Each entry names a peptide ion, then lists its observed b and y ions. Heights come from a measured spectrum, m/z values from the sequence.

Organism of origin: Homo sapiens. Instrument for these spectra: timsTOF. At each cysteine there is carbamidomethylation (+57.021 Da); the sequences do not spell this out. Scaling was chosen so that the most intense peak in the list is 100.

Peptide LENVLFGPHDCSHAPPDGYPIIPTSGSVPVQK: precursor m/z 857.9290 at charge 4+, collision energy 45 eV
275.171	40	y2
357.177	41	b3
374.240	66	y3
451.751	67	y9²⁺
456.245	51	b4
471.293	66	y4
500.277	60	y10²⁺
569.329	34	b5
570.361	64	y5
657.393	49	y6
714.414	58	y7
716.398	41	b6
789.362	84	b14²⁺
801.446	53	y8
886.415	26	b16²⁺
902.494	100	y9
972.439	38	b18²⁺
999.547	82	y10
1007.531	23	b9
1053.971	96	b19²⁺
1112.631	70	y11
1159.039	50	b21²⁺

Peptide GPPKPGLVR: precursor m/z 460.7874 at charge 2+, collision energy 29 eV
380.229	11	b4
541.346	17	y5
647.388	12	b7
669.441	25	y6
746.456	8	b8
766.493	100	y7

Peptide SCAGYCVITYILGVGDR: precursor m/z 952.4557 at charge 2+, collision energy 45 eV
347.167	64	y3
376.129	59	b4
446.236	54	y4
503.257	34	y5
539.192	100	b5
616.341	34	y6
699.223	25	b6
729.425	52	y7
798.291	25	b7
892.489	57	y8
993.536	77	y9
1106.620	43	y10
1175.486	17	b10
1205.689	35	y11
1288.570	35	b11
1365.719	17	y12

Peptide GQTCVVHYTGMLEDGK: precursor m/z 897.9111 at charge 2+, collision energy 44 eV
287.135	100	b3
319.161	52	y3
448.204	42	y4
546.234	53	b5
561.288	69	y5
645.302	72	b6
692.328	47	y6
749.350	72	y7
782.361	49	b7
850.398	42	y8
945.425	41	b8
1013.461	45	y9
1046.472	47	b9
1150.520	34	y10
1249.588	43	y11

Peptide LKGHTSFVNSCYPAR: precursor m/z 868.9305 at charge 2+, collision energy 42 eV
343.209	100	y3
436.267	90	b4
506.272	72	y4
624.346	52	b6
753.335	38	y6
867.378	60	y7
870.483	60	b8
984.526	69	b9
1113.515	72	y9
1200.547	68	y10

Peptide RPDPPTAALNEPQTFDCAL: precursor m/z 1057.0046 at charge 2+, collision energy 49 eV
369.188	56	b3
466.241	69	b4
664.341	29	b6
735.378	38	b7
806.416	66	b8
919.500	42	b9
951.424	75	y8
1033.542	30	b10
1080.467	60	y9
1162.585	100	b11
1194.510	55	y10
1387.696	61	b13

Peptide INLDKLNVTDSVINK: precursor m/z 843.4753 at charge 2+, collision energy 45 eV
261.156	100	y2
374.240	44	y3
473.308	38	y4
560.340	38	y5
584.340	32	b5
675.367	31	y6
697.424	24	b6
776.415	16	y7
811.467	40	b7
875.483	29	y8
910.536	27	b8
989.526	35	y9
1011.583	23	b9
1102.610	27	y10
1312.711	34	b12

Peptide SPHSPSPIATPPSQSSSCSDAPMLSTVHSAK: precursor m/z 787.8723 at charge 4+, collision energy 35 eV
305.182	58	y3
345.664	15	b7²⁺
409.183	38	b4
437.725	71	b9²⁺
442.241	35	y4
506.236	77	b5
535.787	100	y10²⁺
571.305	54	y11²⁺
593.268	15	b6
642.357	31	y6
729.389	69	y7
736.362	43	b15²⁺
803.405	26	b8
842.473	37	y8
874.442	37	b9
882.898	33	y17²⁺
973.514	33	y9
975.489	38	b10
1038.970	51	y20²⁺
1039.958	25	b21²⁺
1070.566	14	y10
1072.542	25	b11
1087.496	84	y21²⁺
1088.484	41	b22²⁺
1173.539	30	y23²⁺
1256.627	30	y12

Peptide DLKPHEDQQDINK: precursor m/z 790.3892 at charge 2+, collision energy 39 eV
261.156	88	y2
357.213	68	b3
591.325	47	b5
720.367	11	b6
745.384	54	y6
835.394	100	b7
963.453	49	b8
1126.512	54	y9
1206.539	47	b10
1223.565	32	y10

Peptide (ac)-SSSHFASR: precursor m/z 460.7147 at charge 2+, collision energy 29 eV
262.151	48	y2
333.188	83	y3
441.173	9	b4
480.257	93	y4
588.241	84	b5
617.315	100	y5
659.278	56	b6
704.347	47	y6
791.379	75	y7

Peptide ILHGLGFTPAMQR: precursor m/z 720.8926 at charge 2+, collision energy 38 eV
364.234	54	b3
421.256	75	b4
505.255	56	y4
534.340	68	b5
591.361	37	b6
602.308	6	y5
703.356	97	y6
738.430	64	b7
839.477	8	b8
850.424	44	y7
907.445	100	y8
1007.567	7	b10
1020.530	51	y9
1077.551	56	y10
1214.610	42	y11

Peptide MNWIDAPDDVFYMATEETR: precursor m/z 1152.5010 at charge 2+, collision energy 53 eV
432.170	83	b3
545.254	100	b4
660.281	87	b5
731.318	100	b6
837.377	83	y7
1000.440	24	y8
1058.425	53	b9
1304.562	65	b11

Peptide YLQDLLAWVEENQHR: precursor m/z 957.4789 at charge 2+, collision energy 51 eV
277.155	74	b2
312.178	90	y2
520.240	100	b4
554.279	62	y4
633.324	31	b5
746.408	40	b6
812.365	63	y6
817.445	44	b7
911.433	52	y7
1097.512	69	y8
1102.593	42	b9
1168.549	31	y9
1281.633	38	y10
1394.718	9	y11
1509.745	50	y12

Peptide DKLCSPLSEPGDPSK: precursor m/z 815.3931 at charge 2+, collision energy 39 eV
331.198	24	y3
357.213	14	b3
600.299	35	y6
604.276	20	b5
729.341	40	y7
814.413	81	b7
816.373	100	y8
1030.487	18	b9
1113.542	20	y11
1299.589	19	b12